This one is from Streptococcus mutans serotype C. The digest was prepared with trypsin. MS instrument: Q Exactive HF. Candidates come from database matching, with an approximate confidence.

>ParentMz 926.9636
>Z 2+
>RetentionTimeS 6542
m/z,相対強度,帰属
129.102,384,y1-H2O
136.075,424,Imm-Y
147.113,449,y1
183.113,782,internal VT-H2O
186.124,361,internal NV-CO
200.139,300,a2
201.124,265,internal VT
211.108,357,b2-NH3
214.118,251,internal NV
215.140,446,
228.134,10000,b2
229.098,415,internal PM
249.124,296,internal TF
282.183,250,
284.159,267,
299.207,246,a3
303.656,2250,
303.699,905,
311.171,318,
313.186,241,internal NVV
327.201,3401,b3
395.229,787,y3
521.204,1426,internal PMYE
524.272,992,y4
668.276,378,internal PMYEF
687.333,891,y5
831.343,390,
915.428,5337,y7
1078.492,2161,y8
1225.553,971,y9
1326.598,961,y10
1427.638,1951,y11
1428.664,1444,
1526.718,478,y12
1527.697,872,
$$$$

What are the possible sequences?
LNVVTTFYPMYEFTK, 99%

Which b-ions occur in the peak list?
b2 and b3.

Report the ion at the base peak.
Ion b2 is the peak at m/z 228.134: the first 2 residues (LN), charge 1+.